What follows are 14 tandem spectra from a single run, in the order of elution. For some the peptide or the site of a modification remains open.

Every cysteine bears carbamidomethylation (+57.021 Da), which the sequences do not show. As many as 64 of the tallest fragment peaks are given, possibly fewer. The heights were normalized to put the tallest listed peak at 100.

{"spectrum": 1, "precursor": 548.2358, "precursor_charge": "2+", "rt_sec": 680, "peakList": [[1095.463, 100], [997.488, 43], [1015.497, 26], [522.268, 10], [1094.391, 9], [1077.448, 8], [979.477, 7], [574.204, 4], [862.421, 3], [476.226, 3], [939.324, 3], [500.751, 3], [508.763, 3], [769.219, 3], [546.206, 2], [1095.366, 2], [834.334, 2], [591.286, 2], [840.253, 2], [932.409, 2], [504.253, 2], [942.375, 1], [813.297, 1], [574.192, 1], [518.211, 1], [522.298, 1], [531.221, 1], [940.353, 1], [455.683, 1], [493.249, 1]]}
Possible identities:
#1 YSRS(ph)PYSR 85%
#2 YS(ph)RSPYSR 5%
Modified residues: phosphorylation on S4; Intensity explained: 50%; Protein's organism: Homo sapiens; Neutral mass: 1094.457 Da
Peak assignments, taking the likeliest candidate:
ion	m/z
b4-H3PO4	476.23
y4-H2O	504.25
y4	522.27
a4	546.21
b4	574.20
y5-H3PO4	591.29
b6	834.33
y7	932.41
prec	1095.46

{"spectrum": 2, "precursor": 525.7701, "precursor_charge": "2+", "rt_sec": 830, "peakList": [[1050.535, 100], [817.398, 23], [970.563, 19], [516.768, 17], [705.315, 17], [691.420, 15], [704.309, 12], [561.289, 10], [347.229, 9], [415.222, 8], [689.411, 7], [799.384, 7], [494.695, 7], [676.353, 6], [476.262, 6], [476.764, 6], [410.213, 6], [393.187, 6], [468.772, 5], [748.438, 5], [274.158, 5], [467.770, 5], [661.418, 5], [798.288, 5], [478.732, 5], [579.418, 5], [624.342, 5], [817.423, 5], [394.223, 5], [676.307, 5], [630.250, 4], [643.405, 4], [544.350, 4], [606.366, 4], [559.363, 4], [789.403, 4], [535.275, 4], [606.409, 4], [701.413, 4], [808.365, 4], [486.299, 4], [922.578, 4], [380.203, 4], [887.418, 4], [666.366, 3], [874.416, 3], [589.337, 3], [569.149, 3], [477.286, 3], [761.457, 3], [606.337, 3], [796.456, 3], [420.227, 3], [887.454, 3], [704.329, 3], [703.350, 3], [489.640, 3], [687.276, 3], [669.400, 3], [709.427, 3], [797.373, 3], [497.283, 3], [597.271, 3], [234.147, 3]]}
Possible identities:
#1 RPSS(ph)PVISK 80%
#2 RPS(ph)SPVISK 20%
Protein's organism: Homo sapiens; Neutral mass: 1049.526 Da
Peak assignments, taking the likeliest candidate:
ion	m/z
y2	234.15
y3	347.23
b4-H3PO4	410.21
prec-H2O^2	516.77
b6-H3PO4	606.34
b6-NH3	687.28
b6	704.31
a7	789.40
y8-H3PO4	796.46
y7	797.37
b7-H2O	799.38
b7	817.40
b8-NH3	887.42
prec	1050.54

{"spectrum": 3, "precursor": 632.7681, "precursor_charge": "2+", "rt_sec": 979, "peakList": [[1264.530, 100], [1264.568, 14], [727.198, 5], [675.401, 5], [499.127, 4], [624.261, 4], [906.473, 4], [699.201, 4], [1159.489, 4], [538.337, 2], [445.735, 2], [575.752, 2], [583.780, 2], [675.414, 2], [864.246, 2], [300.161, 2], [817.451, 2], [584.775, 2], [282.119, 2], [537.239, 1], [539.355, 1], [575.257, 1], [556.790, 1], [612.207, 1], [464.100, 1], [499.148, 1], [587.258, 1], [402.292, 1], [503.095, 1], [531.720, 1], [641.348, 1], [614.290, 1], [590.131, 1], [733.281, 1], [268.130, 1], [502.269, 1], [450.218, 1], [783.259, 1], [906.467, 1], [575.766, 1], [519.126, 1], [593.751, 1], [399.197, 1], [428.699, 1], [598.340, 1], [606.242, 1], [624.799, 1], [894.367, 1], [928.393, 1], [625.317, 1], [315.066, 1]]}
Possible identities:
#1 DY(ph)CAHHLIR 90%
Modified residues: phosphorylation on Y2; Intensity explained: 63%; Protein's organism: Homo sapiens; Neutral mass: 1263.522 Da
Peak assignments:
ion	m/z
y4	538.34
y8^2	575.26
prec-H3PO4^2	583.78
b4	590.13
prec-NH3^2	624.26
y5	675.40
b5	727.20
b6	864.25
y7	906.47
prec	1264.53

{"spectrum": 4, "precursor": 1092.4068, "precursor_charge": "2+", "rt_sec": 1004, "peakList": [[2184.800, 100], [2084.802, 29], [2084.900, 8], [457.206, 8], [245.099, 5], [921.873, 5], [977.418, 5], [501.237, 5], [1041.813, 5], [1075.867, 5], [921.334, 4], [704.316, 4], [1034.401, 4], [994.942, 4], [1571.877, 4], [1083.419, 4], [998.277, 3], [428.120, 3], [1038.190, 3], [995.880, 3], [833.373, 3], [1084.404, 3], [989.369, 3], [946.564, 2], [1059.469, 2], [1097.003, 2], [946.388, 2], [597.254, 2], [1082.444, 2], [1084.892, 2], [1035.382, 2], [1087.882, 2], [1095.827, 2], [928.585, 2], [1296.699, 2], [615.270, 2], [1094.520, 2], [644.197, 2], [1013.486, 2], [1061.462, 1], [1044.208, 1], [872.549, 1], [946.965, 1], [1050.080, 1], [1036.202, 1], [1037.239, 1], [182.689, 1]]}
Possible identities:
#1 NEVNGTSEDIKS(ph)EGDTQS(ph)N 80%
#2 NEVNGTSEDIKS(ph)EGDT(ph)QSN 5%
Protein's organism: Homo sapiens; Neutral mass: 2182.799 Da
Peak assignments, taking the likeliest candidate:
ion	m/z
y3	428.12
b4	457.21
b6	615.27
y5	644.20
y16^2	921.33
y17-H3PO4^2	921.87
b9	946.39
y18^2	1035.38
b10	1059.47
prec-H2O^2	1083.42

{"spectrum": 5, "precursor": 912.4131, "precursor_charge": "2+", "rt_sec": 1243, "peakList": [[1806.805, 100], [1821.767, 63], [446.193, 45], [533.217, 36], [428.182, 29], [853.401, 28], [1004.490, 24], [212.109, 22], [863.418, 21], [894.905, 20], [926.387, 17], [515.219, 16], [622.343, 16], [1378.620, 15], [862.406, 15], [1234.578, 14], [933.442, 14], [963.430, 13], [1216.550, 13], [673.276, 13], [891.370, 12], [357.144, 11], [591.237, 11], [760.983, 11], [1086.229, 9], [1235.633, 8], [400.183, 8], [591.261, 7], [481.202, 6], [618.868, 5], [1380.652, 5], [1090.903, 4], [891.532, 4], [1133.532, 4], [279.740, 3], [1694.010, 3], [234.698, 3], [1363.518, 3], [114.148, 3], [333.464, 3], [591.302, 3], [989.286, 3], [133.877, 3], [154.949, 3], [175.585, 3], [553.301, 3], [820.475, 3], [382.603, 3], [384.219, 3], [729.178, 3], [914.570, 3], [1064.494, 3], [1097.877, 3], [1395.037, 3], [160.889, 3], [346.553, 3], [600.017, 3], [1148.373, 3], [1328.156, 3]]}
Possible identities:
#1 GTEASSGTEAATGLEGEEK 85%
Modified residues: none; Intensity explained: 36%; Protein's organism: Homo sapiens; Neutral mass: 1822.812 Da
Peak assignments:
ion	m/z
b5-H2O	428.18
b5	446.19
b6-H2O	515.22
b6	533.22
y5	591.26
b8-H2O	673.28
y8	862.41
b10	891.37
y9	933.44
y10	1004.49
y11	1133.53
y12-H2O	1216.55
y12	1234.58
y14	1378.62

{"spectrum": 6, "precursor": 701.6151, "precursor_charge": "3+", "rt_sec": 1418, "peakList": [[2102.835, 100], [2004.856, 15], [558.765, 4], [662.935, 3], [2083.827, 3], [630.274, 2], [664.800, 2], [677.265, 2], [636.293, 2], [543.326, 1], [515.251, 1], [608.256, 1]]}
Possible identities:
#1 (ac)-AAGGDHGS(ph)PDSY(ph)RSPLASR 30%
#2 (ac)-AAGGDHGS(ph)PDSYRS(ph)PLASR 25%
Neutral mass: 2101.823 Da
Peak assignments, taking the likeliest candidate:
ion	m/z
y8^2	515.25
y5	543.33
y9^2	558.77
y11^2	664.80
b8-H3PO4	677.27
prec	2102.84

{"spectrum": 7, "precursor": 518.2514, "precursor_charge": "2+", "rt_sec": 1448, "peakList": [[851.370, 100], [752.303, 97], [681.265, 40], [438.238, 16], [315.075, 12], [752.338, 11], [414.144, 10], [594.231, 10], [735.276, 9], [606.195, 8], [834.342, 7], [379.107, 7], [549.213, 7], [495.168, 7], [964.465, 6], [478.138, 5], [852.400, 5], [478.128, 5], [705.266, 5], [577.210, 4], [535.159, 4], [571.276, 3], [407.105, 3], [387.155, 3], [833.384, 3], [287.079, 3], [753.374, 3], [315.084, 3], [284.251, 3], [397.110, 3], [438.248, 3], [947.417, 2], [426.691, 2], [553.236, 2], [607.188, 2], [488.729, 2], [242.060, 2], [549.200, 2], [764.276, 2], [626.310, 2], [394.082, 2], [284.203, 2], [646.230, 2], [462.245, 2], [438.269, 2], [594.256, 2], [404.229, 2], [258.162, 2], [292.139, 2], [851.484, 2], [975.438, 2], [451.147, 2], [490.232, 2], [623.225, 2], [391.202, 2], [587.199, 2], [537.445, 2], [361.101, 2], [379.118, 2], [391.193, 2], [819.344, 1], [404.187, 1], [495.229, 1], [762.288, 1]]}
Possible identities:
#1 ALVAY(ph)YQK 98%
Modified residues: phosphorylation on Y5; Intensity explained: 70%; Protein's organism: Homo sapiens; Neutral mass: 1034.488 Da
Peak assignments:
ion	m/z
AY(ph)-CO internal	287.08
AY(ph) internal	315.08
VAY(ph) internal	414.14
y3	438.24
AY(ph)Y internal	478.14
Y(ph)YQ internal	535.16
VAY(ph)Y internal	577.21
AY(ph)YQ internal	606.20
y4	681.27
y5-NH3	735.28
y5	752.30
y6-NH3	834.34
y6	851.37
y7-NH3	947.42
y7	964.47

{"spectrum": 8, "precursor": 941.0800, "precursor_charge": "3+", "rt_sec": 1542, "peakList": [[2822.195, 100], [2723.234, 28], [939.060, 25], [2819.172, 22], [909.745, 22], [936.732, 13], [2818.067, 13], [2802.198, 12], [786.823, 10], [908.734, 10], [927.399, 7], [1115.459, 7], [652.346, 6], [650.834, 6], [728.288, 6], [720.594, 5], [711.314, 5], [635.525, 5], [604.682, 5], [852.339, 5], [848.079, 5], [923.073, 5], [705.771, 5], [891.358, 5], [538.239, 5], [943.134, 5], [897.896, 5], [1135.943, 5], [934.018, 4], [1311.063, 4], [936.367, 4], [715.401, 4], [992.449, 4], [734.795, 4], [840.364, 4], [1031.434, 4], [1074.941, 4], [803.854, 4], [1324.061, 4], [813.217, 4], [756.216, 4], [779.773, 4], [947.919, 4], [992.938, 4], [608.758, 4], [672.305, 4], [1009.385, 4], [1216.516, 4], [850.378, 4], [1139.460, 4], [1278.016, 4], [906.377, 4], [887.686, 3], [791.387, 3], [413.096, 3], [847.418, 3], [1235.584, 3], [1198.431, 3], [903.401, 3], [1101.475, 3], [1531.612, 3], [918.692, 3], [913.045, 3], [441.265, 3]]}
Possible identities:
#1 KVTGTEGSSSTLVDY(ph)TSTSSTGGS(ph)PVR 50%
#2 KVTGTEGSSS(ph)TLVDYTSTSSTGGS(ph)PVR 20%
#3 KVTGTEGSSST(ph)LVDYTSTSSTGGS(ph)PVR 15%
Protein's organism: Homo sapiens; Neutral mass: 2820.218 Da
Peak assignments, taking the likeliest candidate:
ion	m/z
y4	538.24
y12^2	608.76
y8	840.36
b9	847.42
y9	927.40
b18^2	947.92
y19^2	1031.43
y20^2	1074.94
y11	1115.46
y12	1216.52
b26^2	1324.06

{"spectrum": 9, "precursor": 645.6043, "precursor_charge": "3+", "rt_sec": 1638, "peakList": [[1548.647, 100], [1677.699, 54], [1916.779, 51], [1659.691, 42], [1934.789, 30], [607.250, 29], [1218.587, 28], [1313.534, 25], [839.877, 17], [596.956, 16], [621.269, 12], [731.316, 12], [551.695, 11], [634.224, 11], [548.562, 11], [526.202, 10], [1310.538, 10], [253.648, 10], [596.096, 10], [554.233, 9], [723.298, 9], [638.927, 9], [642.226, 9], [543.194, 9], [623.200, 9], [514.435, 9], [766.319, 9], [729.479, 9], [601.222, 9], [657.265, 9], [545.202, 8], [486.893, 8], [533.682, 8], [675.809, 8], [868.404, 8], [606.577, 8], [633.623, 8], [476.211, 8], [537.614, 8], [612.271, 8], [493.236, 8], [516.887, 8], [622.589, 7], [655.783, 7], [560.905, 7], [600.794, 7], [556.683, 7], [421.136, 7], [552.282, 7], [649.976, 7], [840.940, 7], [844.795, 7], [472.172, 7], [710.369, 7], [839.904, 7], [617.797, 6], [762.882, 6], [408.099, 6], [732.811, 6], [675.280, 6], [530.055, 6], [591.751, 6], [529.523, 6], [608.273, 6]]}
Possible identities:
#1 EQESY(ph)DNRLLMGDER 98%
Modified residues: phosphorylation on Y5; Intensity explained: 44%; Protein's organism: Homo sapiens; Neutral mass: 1933.791 Da
Peak assignments:
ion	m/z
y4	476.21
y12^3	516.89
b8^2	551.70
y9^2	552.28
y10-H2O^2	600.79
y5	607.25
b10-H2O^2	655.78
y11^2	731.32
y12-NH3^2	766.32
y10	1218.59
b10-H2O	1310.54
y12	1548.65
y13-H2O	1659.69
y13	1677.70
prec	1934.79

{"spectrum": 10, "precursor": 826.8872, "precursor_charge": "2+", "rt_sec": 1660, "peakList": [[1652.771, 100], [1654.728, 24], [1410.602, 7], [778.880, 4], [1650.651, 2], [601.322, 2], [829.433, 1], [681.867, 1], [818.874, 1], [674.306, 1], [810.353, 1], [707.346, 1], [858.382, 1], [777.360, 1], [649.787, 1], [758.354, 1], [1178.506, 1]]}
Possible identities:
#1 HGLTY(ph)ATIDGSVNPK 40%
#2 HGLT(ph)YATIDGSVNPK 10%
#3 HGLTYAT(ph)IDGSVNPK 5%
Neutral mass: 1651.760 Da
Peak assignments, taking the likeliest candidate:
ion	m/z
y6	601.32
y14^2	758.35
y8	829.43
b11-H2O	1178.51
prec	1652.77

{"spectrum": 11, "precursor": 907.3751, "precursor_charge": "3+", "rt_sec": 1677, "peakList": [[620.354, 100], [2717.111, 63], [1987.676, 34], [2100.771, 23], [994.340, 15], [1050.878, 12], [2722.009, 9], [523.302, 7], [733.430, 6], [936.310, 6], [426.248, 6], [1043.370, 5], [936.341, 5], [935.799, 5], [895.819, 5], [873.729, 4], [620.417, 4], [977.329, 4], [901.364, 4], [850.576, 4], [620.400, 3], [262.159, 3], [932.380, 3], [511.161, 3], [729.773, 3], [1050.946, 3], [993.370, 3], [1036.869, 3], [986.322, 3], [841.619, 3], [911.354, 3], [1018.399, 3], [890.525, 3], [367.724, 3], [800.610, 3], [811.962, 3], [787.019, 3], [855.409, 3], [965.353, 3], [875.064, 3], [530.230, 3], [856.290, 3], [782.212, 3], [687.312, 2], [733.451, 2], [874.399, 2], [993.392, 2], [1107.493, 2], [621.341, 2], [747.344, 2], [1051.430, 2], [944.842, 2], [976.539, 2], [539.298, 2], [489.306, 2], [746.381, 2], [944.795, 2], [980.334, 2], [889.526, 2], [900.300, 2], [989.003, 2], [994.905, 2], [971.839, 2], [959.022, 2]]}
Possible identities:
#1 HAASY(ph)SSDSENQGSY(ph)SGVIPPPPGR 15%
#2 HAASYS(ph)SDSENQGSYS(ph)GVIPPPPGR 15%
#3 HAASYSS(ph)DSENQGSYS(ph)GVIPPPPGR 10%
#4 HAASYS(ph)SDSENQGS(ph)YSGVIPPPPGR 10%
Neutral mass: 2719.103 Da
Peak assignments, taking the likeliest candidate:
ion	m/z
y4	426.25
y5	523.30
y6	620.35
y7	733.43
y9	889.53
prec-H2O^3	901.36
b17-H2O^2	935.80
b17-NH3^2	936.31
b17^2	944.80
y10	976.54
b9	986.32
b18^2	994.34
b19^2	1050.88
b18	1987.68
b19	2100.77

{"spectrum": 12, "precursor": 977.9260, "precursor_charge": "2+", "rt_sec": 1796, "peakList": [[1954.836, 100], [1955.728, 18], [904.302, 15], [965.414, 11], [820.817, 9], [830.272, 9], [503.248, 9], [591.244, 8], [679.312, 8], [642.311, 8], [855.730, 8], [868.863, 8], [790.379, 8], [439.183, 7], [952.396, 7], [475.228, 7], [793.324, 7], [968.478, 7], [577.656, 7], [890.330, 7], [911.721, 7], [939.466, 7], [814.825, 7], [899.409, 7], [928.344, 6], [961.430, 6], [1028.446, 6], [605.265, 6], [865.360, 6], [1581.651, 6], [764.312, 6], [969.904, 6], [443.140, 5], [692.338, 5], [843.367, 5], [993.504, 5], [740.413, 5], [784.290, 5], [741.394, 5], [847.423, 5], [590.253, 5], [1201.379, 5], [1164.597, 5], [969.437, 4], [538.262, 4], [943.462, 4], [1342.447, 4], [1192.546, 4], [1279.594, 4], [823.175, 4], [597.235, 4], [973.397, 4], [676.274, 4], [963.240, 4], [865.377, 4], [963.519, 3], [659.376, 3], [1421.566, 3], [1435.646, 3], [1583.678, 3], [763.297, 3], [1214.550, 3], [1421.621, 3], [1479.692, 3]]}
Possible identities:
#1 NASTFEDVTQVSS(ph)AYQK 75%
#2 NASTFEDVTQVS(ph)SAYQK 10%
Protein's organism: Homo sapiens; Neutral mass: 1953.837 Da
Peak assignments, taking the likeliest candidate:
ion	m/z
y5	676.27
y6	763.30
b9	965.41
y8-NH3	973.40
y9-H3PO4	993.50
b11	1192.55
b12	1279.59
prec	1954.84

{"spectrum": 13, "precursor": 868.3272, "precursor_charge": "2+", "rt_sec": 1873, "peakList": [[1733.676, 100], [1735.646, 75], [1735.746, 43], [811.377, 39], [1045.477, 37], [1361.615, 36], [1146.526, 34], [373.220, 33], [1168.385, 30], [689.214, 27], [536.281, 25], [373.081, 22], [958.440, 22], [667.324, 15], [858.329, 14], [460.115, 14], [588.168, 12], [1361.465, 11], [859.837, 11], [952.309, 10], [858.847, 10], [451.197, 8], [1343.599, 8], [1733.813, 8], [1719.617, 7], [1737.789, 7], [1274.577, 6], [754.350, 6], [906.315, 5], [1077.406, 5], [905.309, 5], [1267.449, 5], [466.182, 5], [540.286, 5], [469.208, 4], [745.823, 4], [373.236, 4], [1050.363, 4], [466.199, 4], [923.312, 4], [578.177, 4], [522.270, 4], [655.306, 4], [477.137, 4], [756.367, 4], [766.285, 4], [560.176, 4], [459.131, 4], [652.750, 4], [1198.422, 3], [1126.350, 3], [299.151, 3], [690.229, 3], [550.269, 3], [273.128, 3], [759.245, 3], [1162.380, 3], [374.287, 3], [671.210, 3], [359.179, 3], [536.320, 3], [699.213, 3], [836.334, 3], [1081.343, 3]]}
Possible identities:
#1 FGYTVSEENY(ph)MCR 90%
Modified residues: phosphorylation on Y10; Intensity explained: 19%; Protein's organism: Homo sapiens; Neutral mass: 1734.640 Da
Peak assignments:
ion	m/z
b4-H2O	451.20
y3	466.18
b4	469.21
b5-H2O	550.27
b6	655.31
y11^2	766.29
y6	952.31
y7	1081.34
y8	1168.39
y9	1267.45
prec	1735.65

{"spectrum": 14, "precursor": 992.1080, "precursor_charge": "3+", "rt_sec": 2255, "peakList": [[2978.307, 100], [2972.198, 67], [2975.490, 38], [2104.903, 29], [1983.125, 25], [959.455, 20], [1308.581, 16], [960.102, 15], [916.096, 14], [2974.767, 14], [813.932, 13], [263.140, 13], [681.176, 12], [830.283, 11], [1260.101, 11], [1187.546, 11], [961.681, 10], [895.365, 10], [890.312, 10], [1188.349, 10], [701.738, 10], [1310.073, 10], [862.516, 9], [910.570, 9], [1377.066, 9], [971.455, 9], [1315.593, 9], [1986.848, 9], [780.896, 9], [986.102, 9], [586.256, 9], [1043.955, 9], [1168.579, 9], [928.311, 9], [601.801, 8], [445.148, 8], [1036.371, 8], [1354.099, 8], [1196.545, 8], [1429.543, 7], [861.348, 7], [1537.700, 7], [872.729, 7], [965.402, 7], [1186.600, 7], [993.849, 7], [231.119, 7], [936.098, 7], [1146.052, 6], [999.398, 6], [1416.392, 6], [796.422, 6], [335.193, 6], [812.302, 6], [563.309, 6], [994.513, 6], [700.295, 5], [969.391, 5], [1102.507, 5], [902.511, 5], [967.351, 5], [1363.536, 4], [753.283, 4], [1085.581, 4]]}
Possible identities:
#1 MVEPENAVTITPLRPEDDY(ph)S(ph)PRER 90%
Modified residues: phosphorylation on Y19 and phosphorylation on S20; Intensity explained: 17%; Protein's organism: Homo sapiens; Neutral mass: 2973.302 Da
Peak assignments:
ion	m/z
b2	231.12
b5	586.26
b6	700.30
y13^2	895.37
prec-H3PO4^3	959.46
y6	967.35
b9	971.46
prec-H2O^3	986.10
y16-H2O^2	1043.96
y17^2	1102.51
y19-H3PO4^2	1146.05
y15-NH3	1986.85
y16	2104.90

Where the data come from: Biological source: Homo sapiens. Lysate digested with EasyPep Mini kit; phosphopeptides enriched with High-Select TiO2 kit; LC-MS/MS. Sample conditions: strain: HEK293T; material: cell lysate; extract: TiO2 phosphopeptide enrichment. Proteins were digested with trypsin.